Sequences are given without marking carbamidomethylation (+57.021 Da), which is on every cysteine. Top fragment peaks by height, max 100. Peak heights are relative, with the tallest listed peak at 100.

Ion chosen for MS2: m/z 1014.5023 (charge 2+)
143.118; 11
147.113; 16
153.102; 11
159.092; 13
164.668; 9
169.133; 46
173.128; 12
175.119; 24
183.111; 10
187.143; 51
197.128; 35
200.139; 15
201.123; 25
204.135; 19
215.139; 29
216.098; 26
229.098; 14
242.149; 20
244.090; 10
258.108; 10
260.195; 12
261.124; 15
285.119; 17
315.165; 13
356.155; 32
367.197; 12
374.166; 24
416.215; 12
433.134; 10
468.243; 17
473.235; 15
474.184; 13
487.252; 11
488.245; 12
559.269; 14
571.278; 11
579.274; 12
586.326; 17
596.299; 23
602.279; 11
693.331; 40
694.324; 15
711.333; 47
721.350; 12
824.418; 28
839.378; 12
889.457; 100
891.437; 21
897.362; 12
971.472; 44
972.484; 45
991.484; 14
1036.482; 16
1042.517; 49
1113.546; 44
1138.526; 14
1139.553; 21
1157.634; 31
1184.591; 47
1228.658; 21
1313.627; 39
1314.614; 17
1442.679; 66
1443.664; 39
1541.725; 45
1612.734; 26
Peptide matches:
* ISNTAVEEAAAFIDQTYGK, 0.99
Mods: none; Calculated monoisotopic mass: 2026.9848 Da; Precursor mass error: +2.6 ppm; Cleavages seen: 17 of 18; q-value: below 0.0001; Source protein: DNA topoisomerase 1 (topA, A0ABM5LW71); Organism: Bacillus atrophaeus
Ions assigned:
mz,ion
147.113,y_1+
173.128,a_2+
183.111,b_2-H2O+
201.123,b_2+
204.135,y_2+
216.098,internal NT
244.090,internal DQ
315.165,b_3+
367.197,y_3+
374.166,internal SNTA
416.215,b_4+
468.243,y_4+
487.252,b_5+
579.274,y_5-NH3+
586.326,b_6+
596.299,y_5+
693.331,y_6-H2O+
711.333,y_6+
824.418,y_7+
971.472,y_8+
972.484,y_8+ isotope
1042.517,y_9+
1113.546,y_10+
1184.591,y_11+
1313.627,y_12+
1442.679,y_13+
1541.725,y_14+

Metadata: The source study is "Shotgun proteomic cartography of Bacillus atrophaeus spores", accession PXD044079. Species: Bacillus atrophaeus ATCC 9372. Sample conditions: strain: ATCC 9372; material: spores; extract: SDS-PAGE single band, trypsin digest. Digestion protease: trypsin. Note that the instrument was Q Exactive HF.